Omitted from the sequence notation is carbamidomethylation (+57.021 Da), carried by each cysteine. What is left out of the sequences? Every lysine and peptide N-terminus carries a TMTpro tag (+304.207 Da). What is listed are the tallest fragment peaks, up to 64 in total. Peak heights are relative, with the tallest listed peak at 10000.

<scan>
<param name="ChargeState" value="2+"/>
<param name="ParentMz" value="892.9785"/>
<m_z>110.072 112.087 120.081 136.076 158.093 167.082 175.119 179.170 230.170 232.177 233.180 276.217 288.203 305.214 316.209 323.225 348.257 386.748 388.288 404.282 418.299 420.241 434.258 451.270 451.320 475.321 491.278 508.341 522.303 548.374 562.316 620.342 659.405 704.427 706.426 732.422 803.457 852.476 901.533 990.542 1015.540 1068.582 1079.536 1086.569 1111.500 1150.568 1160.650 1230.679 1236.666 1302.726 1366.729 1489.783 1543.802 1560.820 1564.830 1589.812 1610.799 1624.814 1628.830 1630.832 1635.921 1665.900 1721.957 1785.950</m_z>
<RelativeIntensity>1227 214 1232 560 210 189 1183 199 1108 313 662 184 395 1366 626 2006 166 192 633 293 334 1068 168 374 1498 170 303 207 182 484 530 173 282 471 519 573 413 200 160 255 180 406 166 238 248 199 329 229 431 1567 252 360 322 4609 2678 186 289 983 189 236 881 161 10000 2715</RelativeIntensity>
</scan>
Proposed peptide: DAAGIAM(+15.99)EAILYAR
Probability correct: 90%
Modifications: oxidation on M7
Formula: C72[13C]7H130N18[15N]2O24S
Share of listed intensity explained: 17%
Backbone bonds with an ion: 9 of 13
Protein match: Signal recognition particle receptor subunit alpha (SRPRA, A0A9F2NNY0)
Species: Python bivittatus
Stretches of unproven order: G4-I5, M7-E8, L11-A13
Matched peaks: intact tag (305.214) | y1 (175.119) | b1 (420.241) | b5 (732.422) | immonium Y (136.076) | b3 (562.316) | y6 (706.426) | a5 (704.427) | b6 (803.457) | b2 (491.278) | b9-CH4SO (1086.569) | y12-CH4SO (1230.679) | immonium R-NH3 (112.087) | y1-NH3 (158.093) | b9 (1150.568) | y4 (522.303) | b8-CH4SO (1015.540) | b8 (1079.536)

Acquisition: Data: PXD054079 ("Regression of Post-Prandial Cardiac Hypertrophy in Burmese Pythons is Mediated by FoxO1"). Taxon: Python bivittatus. Sample details: material: heart ventricle tissue; mixed: pooled feeding timepoints (TMT multiplex). The enzyme used for digestion was trypsin. The measurements were made on Q Exactive HF-X. The software merged each recognised isotope cluster into one peak at charge 1.